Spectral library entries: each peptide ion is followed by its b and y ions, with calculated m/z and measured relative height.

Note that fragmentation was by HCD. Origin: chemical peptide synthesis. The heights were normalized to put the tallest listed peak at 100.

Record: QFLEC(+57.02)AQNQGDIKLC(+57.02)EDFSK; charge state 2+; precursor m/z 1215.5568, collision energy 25
381.213	81	y3
496.240	31	y4
518.261	19	b4
785.313	62	y6
877.387	21	b7
898.398	58	y7
956.930	43	y16++
1021.451	25	y17++
1026.492	57	y8
1077.993	64	y18++
1119.489	41	b9
1139.577	100	y9
1142.504	21	b19++
1151.528	27	y19++
1291.537	32	b11
1311.625	49	y11
1404.621	22	b12
1439.683	19	y12
1553.726	19	y13
1645.800	19	b14
1752.822	20	y15
1912.853	20	y16

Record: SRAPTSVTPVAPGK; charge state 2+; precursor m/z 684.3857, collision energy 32
147.113	8	y1
204.134	13	y2
244.140	2	b2
301.187	100	y3
315.178	2	b3
372.224	21	y4
400.717	4	b8++
449.243	5	b9++
498.777	2	b10++
534.296	2	b11++
568.345	9	y6
600.310	1	b6
669.393	3	y7
699.378	6	b7
800.426	19	b8
996.547	16	b10
1053.594	1	y11
1067.584	61	b11
1124.631	1	y12
1221.659	2	b13

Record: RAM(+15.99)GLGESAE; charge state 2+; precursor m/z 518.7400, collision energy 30
148.060	100	y1
219.098	51	y2
301.658	4	b6++
306.130	13	y3
366.179	11	b7++
375.181	5	b3
409.695	12	b8++
432.202	4	b4
545.286	50	b5
602.308	23	b6
731.350	52	b7
818.383	60	b8
889.420	65	b9

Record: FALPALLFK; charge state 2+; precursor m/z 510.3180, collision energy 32
147.113	4	y1
219.113	81	b2
294.181	10	y2
332.197	3	b3
344.723	30	y6++
401.265	6	y7++
407.265	10	y3
429.250	4	b4
520.349	8	y4
591.386	9	y5
613.371	1	b6
688.439	100	y6
801.523	24	y7
872.560	11	y8

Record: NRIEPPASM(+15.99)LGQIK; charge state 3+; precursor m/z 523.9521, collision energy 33
147.113	14	y1
257.143	8	b4++
260.197	7	y2
271.151	7	b2
305.669	24	b5++
354.195	14	b6++
384.235	9	b3
388.255	2	y3
389.714	5	b7++
396.718	4	y7++
433.230	4	b8++
445.277	26	y4
480.763	4	y9++
506.748	2	b9++
513.278	100	b4
529.289	14	y10++
558.361	28	y5
563.290	2	b10++
610.331	45	b5
705.396	10	y6
707.383	1	b6
778.421	22	b7
792.428	21	y7
863.466	11	y8
865.453	6	b8
960.518	7	y9
1012.488	3	b9

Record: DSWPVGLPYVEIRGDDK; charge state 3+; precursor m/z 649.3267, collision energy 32
147.113	15	y1
203.066	5	b2
262.140	21	y2
352.190	3	y6++
389.146	6	b3
434.188	2	y4
466.246	1	y8++
486.198	3	b4
547.777	2	y9++
590.289	4	y5
596.304	92	y10++
652.846	6	y11++
681.357	38	y12++
703.373	14	y6
730.891	16	y13++
779.417	78	y14++
785.407	3	b14++
832.416	11	y7
842.920	1	b15++
872.457	3	y15++
931.484	16	y8
1094.548	8	y9
1191.600	100	y10
1304.684	2	y11
1361.706	13	y12
1460.774	2	y13